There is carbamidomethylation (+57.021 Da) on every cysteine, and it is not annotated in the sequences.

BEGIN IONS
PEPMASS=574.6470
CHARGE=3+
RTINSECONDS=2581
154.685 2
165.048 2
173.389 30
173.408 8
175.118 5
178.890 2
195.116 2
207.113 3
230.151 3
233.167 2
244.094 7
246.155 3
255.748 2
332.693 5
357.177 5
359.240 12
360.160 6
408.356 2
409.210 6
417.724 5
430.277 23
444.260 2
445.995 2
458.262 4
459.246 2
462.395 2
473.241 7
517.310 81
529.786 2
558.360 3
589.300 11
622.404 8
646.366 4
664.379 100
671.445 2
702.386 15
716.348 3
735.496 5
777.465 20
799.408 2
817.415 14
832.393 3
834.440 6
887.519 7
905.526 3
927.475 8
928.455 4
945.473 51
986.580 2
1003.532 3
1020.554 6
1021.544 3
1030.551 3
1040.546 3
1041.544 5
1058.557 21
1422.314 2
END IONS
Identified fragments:
- y1, 175.118
- y2, 246.155
- y3, 359.240
- y4, 430.277
- y5, 517.310
- y6, 664.379
- y6++, 332.693
- y7, 777.465
- y8, 905.526
- y9, 1020.554
- b2, 230.151
- b4, 458.262
- b5, 589.300
- b6, 702.386
- b7, 817.415
- b7++, 409.210
- b8, 945.473
- b8++, 473.241
- b9, 1058.557
- b9++, 529.786
- y6-H2O, 646.366
- y8-H2O, 887.519
- y8-H2O++, 444.260
- y9-NH3, 1003.532
- b7-H2O, 799.408
- b8-NH3, 928.455
- b9-H2O, 1040.546
- internal DQ, 244.094
- internal IDQ, 357.177
- internal VQ[Deamidated]M, 360.160
Match: TKVQ[Deamidated]MIDQLFSAIAR - 98%
Modifications: deamidation on Q4
Calculated mass: 1720.9182 Da
Intensity explained: 79%
Bonds covered: 12 of 14
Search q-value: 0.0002
Protein: Uncharacterized protein (FEAC_07730, A0A0D8FWN4)
Organism: Ferrimicrobium acidiphilum
Observed mass: 1720.919 Da

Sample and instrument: The sample was obtained from Ferrimicrobium acidiphilum DSM 19497. The sample: run type: fraction series; strain: DSM 19497; material: cells; fraction: basic reverse phase fraction 04. Digest: trypsin. Recorded with HCD fragmentation (instrument: Orbitrap Fusion).